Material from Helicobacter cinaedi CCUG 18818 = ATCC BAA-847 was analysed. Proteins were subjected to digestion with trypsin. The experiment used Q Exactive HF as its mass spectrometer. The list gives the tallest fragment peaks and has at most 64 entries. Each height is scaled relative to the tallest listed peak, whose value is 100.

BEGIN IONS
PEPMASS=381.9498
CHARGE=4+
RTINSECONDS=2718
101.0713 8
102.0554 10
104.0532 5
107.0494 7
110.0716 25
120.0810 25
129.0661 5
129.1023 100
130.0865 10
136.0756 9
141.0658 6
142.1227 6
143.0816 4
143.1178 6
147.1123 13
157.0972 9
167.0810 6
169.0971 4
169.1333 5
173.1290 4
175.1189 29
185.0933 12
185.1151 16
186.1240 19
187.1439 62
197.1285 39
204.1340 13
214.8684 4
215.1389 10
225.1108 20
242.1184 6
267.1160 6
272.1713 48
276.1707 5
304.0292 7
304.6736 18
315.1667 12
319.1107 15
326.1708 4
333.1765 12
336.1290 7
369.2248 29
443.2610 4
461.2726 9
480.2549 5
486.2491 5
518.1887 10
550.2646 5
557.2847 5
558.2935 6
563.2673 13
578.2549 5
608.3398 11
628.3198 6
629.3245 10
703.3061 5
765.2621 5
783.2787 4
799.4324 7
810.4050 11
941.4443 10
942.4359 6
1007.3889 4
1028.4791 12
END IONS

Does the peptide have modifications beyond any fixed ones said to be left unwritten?
No, nothing to report.

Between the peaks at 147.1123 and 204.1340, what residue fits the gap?
Taking the difference yields 57.0217, in agreement with glycine (G), residue mass 57.0215.

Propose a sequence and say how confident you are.
TLGKPSMSDFKEGK, probability 99%

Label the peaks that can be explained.
102.0554 immonium E, 104.0532 immonium M, 120.0810 immonium F, 129.1023 y1-H2O, 130.0865 y1-NH3, 147.1123 y1, 186.1240 y2-H2O, 187.1439 a2, 197.1285 b2-H2O, 204.1340 y2, 215.1389 b2, 304.6736 y5^2, 315.1667 y3-H2O, 333.1765 y3, 443.2610 y4-H2O, 461.2726 y4, 518.1887 int PSMSD, 563.2673 y10^2, 608.3398 y5, 810.4050 y7, 941.4443 y8, 1028.4791 y9

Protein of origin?
Polyprenyl synthetase (HCBAA847_1097, A0AAI8MMH3), residues 206 to 219 (other genes whose proteins hold it: 1).

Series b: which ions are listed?
b2.

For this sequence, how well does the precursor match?
m/z (calc) = 381.9486; error = +3.1 ppm.

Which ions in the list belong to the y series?
y1, y2, y3, y4, y5, y7, y8, y9 and y10.